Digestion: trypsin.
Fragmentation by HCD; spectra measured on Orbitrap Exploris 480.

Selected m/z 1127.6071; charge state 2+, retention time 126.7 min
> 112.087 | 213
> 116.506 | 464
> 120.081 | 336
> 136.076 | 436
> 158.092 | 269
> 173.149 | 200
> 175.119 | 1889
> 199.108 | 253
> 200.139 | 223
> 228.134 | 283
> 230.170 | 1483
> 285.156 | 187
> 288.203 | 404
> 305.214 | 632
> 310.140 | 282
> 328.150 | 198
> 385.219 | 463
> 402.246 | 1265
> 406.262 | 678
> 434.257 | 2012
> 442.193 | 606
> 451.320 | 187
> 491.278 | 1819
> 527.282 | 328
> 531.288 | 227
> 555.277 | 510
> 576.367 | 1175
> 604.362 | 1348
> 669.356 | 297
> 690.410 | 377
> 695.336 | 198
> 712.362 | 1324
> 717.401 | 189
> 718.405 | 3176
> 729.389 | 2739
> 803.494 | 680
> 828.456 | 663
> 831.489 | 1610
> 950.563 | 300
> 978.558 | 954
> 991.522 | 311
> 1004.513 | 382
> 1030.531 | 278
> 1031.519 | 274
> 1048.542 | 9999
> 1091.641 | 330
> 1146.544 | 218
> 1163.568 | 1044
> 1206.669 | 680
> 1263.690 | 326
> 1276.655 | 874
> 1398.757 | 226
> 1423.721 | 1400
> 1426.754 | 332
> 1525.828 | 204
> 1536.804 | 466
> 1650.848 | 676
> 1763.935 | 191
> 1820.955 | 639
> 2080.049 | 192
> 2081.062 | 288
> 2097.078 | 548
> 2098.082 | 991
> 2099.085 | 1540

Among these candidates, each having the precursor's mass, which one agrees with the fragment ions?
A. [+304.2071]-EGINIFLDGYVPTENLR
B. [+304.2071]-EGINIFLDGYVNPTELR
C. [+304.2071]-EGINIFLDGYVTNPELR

Option: A; peptide: [+304.2071]-EGINIFLDGYVPTENLR.

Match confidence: confident, 99%
Matched peaks:
112.087	Imm-R-NH3
120.081	Imm-F
136.076	Imm-Y
158.092	y1-NH3
175.119	y1
199.108	int(PT)
200.139	int(IN-CO)
228.134	int(IN)
285.156	int(GIN)
288.203	y2
305.214	intact tag
310.140	int(PTE-H2O)
328.150	int(PTE)
385.219	y3-NH3
402.246	y3
406.262	a1
434.257	b1
442.193	int(PTEN)
491.278	b2
531.288	y4
555.277	int(PTENL)
576.367	a3
604.362	b3
690.410	a4
712.362	y12(2+)
718.405	b4
729.389	y6
803.494	a5
828.456	y7
831.489	b5
950.563	a6
978.558	b6
991.522	y8
1030.531	y9-H2O
1031.519	y9-NH3
1048.542	y9
1091.641	b7
1146.544	y10-NH3
1163.568	y10
1206.669	b8
1263.690	b9
1276.655	y11
1398.757	a10
1423.721	y12
1426.754	b10
1525.828	b11
1536.804	y13
1650.848	y14
1763.935	y15
1820.955	y16